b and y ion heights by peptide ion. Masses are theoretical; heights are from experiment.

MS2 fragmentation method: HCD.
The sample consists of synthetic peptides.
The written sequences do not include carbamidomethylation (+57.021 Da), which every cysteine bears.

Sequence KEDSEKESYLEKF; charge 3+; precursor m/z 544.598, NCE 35
166.09 100 y1
258.14 35 b2
268.66 1 y4(2+)
294.18 90 y2
350.19 4 y5(2+)
359.17 1 b6(2+)
373.17 20 b3
423.22 28 y3
423.70 19 b7(2+)
460.20 11 b4
467.21 11 b8(2+)
522.27 7 y8(2+)
536.31 25 y4
548.74 10 b9(2+)
589.25 45 b5
605.29 7 b10(2+)
630.31 8 y10(2+)
669.81 10 b11(2+)
687.82 10 y11(2+)
699.37 13 y5
717.34 18 b6
733.85 6 b12(2+)
752.35 14 y12(2+)
786.40 21 y6
846.38 5 b7
915.45 11 y7
933.42 4 b8
1043.54 3 y8
1096.48 5 b9
1209.56 5 b10
1338.61 2 b11

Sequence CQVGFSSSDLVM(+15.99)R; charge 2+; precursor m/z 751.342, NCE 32
175.12 8 y1
289.10 100 b2
322.15 5 y2
388.16 27 b3
421.22 4 y3
445.19 7 b4
529.25 1 y9(2+)
534.31 8 y4
592.25 1 b5
649.33 3 y5
736.37 6 y6
823.40 11 y7
910.43 23 y8
1057.50 9 y9
1114.52 36 y10
1213.59 19 y11

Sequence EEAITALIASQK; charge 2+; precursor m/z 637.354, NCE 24
147.11 7 y1
259.09 17 b2
275.17 2 y2
330.13 27 b3
362.20 15 y3
416.25 2 y8(2+)
433.24 20 y4
443.21 11 b4
472.79 5 y9(2+)
544.26 3 b5
546.32 22 y5
615.30 6 b6
659.41 25 y6
728.38 4 b7
730.45 36 y7
831.49 100 y8
841.47 5 b8
944.58 16 y9
1015.61 23 y10

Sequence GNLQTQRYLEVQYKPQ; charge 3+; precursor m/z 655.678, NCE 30
147.08 8 y1
172.07 50 b2
244.13 100 y2
285.16 26 b3
332.18 4 y5(2+)
372.22 21 y3
381.71 6 y6(2+)
399.71 4 b7(2+)
413.21 3 b4
481.25 4 b8(2+)
502.77 1 y8(2+)
514.26 4 b5
535.29 31 y4
537.79 4 b9(2+)
602.31 7 b10(2+)
651.84 1 b11(2+)
662.36 9 y10(2+)
663.35 29 y5
726.39 10 y11(2+)
762.41 22 y6
776.91 41 y12(2+)
798.42 6 b7
840.94 27 y13(2+)
891.46 15 y7
897.48 8 y14(2+)
909.98 1 b15(2+)
961.48 7 b8
1004.54 2 y8
1074.57 7 b9
1203.61 12 b10
1302.68 3 b11

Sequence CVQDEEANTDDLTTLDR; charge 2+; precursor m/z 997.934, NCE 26
175.12 23 y1
260.11 69 b2
290.15 47 y2
388.16 75 b3
403.23 30 y3
503.19 44 b4
504.28 56 y4
605.33 59 y5
632.23 53 b5
718.41 28 y6
761.28 49 b6
832.31 36 b7
833.44 27 y7
868.38 52 y15(2+)
946.36 15 b8
948.46 47 y8
1047.40 16 b9
1049.51 66 y9
1162.43 5 b10
1163.55 99 y10
1234.59 100 y11
1277.46 6 b11
1363.63 71 y12
1390.54 9 b12
1491.59 6 b13
1492.68 24 y13
1607.70 34 y14
1735.76 12 y15

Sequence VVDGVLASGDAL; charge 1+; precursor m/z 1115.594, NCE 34
132.10 2 y1
199.14 15 b2
203.14 6 y2
314.17 14 b3
371.19 100 b4
375.19 1 y4
462.22 6 y5
470.26 31 b5
533.26 5 y6
583.34 8 b6
646.34 3 y7
654.38 3 b7
913.46 1 b10

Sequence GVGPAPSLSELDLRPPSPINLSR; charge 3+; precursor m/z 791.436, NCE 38
157.10 17 b2
175.12 16 y1
214.12 5 b3
262.15 3 y2
311.17 3 b4
375.24 2 y3
382.21 8 b5
489.28 2 y4
490.78 8 y9(2+)
568.83 5 y10(2+)
602.36 1 y5
625.37 100 y11(2+)
682.89 7 y12(2+)
699.41 4 y6
739.43 12 y13(2+)
786.45 2 y7
803.95 9 y14(2+)
847.47 32 y15(2+)
883.50 4 y8
904.01 15 y16(2+)
947.52 30 y17(2+)
980.55 37 y9
996.05 73 y18(2+)
1031.57 16 y19(2+)
1080.09 4 y20(2+)
1099.59 1 b22(2+)
1108.61 8 y21(2+)
1249.74 3 y11